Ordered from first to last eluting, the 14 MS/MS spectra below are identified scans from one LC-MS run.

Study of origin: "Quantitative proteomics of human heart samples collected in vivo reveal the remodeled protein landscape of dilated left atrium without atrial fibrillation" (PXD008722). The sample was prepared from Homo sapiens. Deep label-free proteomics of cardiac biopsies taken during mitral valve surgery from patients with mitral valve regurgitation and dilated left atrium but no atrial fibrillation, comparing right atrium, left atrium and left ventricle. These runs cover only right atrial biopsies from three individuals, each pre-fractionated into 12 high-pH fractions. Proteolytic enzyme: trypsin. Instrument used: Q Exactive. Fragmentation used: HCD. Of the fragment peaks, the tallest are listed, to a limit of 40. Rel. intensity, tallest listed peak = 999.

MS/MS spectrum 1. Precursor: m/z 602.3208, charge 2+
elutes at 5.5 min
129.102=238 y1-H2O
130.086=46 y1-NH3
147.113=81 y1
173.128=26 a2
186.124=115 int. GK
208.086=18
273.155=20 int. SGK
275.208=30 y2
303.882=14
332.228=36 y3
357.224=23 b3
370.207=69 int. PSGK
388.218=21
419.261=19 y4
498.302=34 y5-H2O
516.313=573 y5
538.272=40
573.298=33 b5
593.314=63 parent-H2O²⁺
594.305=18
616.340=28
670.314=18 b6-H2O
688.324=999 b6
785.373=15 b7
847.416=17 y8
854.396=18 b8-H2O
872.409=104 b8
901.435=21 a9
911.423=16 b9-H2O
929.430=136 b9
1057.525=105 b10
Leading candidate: SLRSEDPSGKK
P(correct): 99%
Other contenders: -
Bond coverage: 7 of 10
Residues whose order the peaks leave open: S1-R3, S4-E5

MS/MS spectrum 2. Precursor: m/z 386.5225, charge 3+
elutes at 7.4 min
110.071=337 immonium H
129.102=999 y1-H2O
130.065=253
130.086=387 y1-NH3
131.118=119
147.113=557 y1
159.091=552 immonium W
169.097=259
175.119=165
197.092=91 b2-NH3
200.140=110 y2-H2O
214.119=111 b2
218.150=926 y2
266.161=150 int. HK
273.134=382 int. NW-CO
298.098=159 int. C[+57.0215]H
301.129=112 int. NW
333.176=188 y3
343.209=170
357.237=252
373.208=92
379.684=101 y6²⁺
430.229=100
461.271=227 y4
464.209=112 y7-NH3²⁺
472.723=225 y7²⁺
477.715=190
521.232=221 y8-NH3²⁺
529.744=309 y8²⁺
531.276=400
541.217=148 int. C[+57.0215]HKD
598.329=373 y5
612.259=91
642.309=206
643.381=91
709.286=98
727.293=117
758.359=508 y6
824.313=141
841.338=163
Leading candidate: VNWC[+57.0215]HKDAK
P(correct): 99%
Other contenders: -
Bond coverage: 8 of 8
Residues whose order the peaks leave open: none

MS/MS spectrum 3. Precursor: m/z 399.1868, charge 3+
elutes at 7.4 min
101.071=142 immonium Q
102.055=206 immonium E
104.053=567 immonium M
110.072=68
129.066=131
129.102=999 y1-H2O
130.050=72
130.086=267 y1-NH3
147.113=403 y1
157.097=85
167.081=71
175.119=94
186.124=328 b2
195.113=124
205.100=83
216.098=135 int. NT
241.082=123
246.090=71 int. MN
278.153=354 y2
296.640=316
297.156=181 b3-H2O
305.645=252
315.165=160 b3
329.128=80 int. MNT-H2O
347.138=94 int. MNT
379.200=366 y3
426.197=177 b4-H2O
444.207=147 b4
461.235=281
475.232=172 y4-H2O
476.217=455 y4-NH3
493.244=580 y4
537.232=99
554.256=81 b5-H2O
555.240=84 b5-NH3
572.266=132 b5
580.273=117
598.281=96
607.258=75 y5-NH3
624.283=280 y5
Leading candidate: GKEEQMNTMK
P(correct): 99%
Other contenders: -
Bond coverage: 8 of 9
Residues whose order the peaks leave open: G1-K2

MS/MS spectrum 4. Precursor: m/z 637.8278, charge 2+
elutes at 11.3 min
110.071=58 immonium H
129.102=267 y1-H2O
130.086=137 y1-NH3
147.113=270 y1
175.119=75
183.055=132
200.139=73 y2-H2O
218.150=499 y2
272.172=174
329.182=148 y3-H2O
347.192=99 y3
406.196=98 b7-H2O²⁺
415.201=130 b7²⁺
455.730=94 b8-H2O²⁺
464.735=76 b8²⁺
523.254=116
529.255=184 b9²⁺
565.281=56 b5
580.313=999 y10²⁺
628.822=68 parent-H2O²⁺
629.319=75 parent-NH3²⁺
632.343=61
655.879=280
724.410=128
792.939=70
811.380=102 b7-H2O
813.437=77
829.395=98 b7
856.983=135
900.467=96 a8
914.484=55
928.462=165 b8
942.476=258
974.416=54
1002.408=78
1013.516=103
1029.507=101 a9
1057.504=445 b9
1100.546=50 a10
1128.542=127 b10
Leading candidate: DHRGVYTVEAK
P(correct): 99%
Other contenders: -
Bond coverage: 6 of 10
Residues whose order the peaks leave open: H2-V5, Y6-T7

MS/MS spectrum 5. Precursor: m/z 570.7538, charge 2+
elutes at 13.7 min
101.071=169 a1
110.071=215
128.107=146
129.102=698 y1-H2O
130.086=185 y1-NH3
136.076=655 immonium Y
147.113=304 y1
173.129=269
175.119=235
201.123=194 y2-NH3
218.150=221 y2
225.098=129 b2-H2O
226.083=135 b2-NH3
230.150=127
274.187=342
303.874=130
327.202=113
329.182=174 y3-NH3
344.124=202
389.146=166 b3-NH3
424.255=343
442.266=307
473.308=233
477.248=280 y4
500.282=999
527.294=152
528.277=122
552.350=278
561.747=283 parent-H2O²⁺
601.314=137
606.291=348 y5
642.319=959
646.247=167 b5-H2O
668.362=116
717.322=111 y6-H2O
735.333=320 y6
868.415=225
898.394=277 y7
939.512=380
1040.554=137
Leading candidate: QNYEEMQAK
P(correct): 99%
Other contenders: -
Bond coverage: 6 of 8
Residues whose order the peaks leave open: Q1-N2, M6-Q7
Probable co-eluting peptide: VTGTLETKYK/2 at m/z 570.32, with 601.314 b6, 668.362 y5, 939.512 y8, 1040.554 y9

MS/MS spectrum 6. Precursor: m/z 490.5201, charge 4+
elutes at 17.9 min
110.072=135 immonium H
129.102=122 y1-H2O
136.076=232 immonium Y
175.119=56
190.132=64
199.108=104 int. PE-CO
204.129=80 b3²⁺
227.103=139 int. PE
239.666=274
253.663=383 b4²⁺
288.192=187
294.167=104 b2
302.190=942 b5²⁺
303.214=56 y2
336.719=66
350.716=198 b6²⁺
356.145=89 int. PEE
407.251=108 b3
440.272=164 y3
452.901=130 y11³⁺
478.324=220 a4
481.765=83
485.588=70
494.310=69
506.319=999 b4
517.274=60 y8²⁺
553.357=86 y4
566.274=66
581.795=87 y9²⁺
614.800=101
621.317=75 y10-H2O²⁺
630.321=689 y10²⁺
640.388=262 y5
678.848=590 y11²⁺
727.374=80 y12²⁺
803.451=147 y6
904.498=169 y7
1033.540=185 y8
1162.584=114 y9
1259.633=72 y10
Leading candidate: HRLVPPPEETYSLHRK
P(correct): 99%
Other contenders: -
Bond coverage: 13 of 15
Residues whose order the peaks leave open: H1-R2, R15-K16

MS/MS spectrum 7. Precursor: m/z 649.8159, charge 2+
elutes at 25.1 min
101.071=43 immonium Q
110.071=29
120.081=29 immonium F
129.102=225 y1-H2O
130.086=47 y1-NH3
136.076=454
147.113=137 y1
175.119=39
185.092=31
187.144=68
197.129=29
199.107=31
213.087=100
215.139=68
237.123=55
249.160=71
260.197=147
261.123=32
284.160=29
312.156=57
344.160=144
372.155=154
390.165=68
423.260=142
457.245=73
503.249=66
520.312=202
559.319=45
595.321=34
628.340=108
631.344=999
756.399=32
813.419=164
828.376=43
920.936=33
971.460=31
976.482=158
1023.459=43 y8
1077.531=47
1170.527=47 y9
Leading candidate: KFC[+57.0215]LENMTQK
P(correct): 90%
Other contenders: -
Bond coverage: 3 of 9
Residues whose order the peaks leave open: C3-Q9

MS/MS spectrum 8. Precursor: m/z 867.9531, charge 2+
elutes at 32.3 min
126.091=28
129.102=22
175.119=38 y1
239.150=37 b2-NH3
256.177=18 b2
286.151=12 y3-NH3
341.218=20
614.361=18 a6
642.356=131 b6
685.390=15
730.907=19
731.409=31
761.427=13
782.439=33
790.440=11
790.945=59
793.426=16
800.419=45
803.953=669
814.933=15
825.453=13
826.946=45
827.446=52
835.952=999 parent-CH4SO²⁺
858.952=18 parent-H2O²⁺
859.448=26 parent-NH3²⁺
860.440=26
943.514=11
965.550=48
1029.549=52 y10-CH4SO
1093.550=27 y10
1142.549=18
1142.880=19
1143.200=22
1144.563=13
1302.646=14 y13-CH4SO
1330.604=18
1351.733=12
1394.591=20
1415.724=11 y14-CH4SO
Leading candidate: VRISADAM[+15.9949]M[+15.9949]QALLGAR
P(correct): 90%
Other contenders: -
Bond coverage: 3 of 15
Residues whose order the peaks leave open: V1-R2, I3-D6, A7-A15

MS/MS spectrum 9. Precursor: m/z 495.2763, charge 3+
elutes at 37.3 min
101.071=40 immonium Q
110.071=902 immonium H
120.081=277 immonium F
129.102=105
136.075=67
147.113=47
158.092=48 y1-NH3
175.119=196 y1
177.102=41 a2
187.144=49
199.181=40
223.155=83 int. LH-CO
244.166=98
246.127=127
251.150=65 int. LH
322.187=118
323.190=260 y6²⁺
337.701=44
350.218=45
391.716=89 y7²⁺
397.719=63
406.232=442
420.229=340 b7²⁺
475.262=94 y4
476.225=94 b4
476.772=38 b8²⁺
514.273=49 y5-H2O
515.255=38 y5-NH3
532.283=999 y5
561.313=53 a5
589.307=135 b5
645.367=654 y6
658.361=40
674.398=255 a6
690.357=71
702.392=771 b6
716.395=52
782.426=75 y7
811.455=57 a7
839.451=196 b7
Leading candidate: GFRDLLHIGTQAR
P(correct): 99%
Other contenders: -
Bond coverage: 7 of 12
Residues whose order the peaks leave open: G1-D4, T10-A12

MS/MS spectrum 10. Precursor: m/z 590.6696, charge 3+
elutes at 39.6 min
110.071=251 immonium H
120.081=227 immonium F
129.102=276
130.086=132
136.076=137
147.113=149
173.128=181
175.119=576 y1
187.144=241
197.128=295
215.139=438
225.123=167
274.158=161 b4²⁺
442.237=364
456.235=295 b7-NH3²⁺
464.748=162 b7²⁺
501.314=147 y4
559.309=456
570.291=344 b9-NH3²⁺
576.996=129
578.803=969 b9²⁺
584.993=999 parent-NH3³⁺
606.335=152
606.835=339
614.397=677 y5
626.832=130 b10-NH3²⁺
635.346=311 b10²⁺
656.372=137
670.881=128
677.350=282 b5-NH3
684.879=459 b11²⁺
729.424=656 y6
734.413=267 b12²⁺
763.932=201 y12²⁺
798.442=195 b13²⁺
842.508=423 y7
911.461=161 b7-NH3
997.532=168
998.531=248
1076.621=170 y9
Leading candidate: SRFRFPHIDLVVQR
P(correct): 99%
Other contenders: -
Bond coverage: 10 of 13
Residues whose order the peaks leave open: S1-R2, F3-R4, P6-H7

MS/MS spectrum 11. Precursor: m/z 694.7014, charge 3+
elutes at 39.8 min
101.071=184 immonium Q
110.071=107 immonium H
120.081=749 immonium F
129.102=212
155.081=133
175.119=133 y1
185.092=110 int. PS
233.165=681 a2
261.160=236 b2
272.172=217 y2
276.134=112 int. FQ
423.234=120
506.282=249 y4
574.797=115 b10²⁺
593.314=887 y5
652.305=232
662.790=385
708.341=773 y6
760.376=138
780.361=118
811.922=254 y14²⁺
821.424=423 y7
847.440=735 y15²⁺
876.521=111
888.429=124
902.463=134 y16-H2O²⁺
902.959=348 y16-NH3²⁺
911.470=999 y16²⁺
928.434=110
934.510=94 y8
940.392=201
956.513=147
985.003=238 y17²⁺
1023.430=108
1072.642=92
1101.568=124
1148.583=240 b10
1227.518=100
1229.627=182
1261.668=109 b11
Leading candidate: LFQASRPSFNLLDSPHPR
P(correct): 99%
Other contenders: -
Bond coverage: 11 of 17
Residues whose order the peaks leave open: S5-N10, P15-H16

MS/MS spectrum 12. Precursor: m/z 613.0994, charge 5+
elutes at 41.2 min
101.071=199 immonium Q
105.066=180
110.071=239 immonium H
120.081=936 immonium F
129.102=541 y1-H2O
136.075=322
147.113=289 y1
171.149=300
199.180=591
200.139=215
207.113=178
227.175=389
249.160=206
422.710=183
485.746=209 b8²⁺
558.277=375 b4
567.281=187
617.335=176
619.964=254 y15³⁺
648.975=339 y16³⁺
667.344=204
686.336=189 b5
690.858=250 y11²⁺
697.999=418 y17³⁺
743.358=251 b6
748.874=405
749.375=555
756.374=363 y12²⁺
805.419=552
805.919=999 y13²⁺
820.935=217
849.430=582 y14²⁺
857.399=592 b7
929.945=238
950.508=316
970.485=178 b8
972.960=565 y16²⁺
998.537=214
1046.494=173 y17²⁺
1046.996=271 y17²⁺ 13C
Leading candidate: SRWQQGNIFSC[+57.0215]SVMHEALHNRFTQK
P(correct): 99%
Other contenders: -
Bond coverage: 12 of 24
Residues whose order the peaks leave open: S1-Q4, H15-Q24

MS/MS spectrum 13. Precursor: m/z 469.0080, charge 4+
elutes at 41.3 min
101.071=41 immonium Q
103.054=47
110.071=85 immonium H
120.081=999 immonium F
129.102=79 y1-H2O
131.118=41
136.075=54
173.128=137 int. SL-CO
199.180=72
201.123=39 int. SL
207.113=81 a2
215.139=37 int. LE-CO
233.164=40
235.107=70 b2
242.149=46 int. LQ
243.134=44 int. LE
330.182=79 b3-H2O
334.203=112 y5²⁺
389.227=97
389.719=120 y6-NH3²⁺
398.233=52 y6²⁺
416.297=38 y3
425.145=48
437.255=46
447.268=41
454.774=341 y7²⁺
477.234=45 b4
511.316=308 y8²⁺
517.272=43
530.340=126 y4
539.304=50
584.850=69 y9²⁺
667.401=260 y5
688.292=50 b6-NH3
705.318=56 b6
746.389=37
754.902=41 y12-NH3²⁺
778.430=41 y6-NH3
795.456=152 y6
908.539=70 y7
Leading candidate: FSLENNFLLQHNIRK
P(correct): 99%
Other contenders: -
Bond coverage: 9 of 14
Residues whose order the peaks leave open: F1-S2, L3-E4, I13-K15

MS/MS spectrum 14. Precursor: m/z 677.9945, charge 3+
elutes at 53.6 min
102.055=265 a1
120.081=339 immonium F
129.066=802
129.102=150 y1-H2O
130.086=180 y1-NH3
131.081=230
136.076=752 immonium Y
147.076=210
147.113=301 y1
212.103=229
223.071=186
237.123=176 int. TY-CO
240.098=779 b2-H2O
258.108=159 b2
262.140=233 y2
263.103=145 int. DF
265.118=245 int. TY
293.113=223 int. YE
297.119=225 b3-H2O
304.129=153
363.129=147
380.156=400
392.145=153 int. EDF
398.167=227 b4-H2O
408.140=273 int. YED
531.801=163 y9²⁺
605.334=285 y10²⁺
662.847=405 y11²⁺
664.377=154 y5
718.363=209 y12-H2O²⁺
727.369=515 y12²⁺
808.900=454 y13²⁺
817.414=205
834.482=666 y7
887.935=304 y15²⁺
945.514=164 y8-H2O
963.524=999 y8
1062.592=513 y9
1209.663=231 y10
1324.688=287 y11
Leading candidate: EQGTYEDFVEGLRVFDK
P(correct): 99%
Other contenders: -
Bond coverage: 11 of 16
Residues whose order the peaks leave open: E1-Q2, G3-T4, G11-L12, R13-F15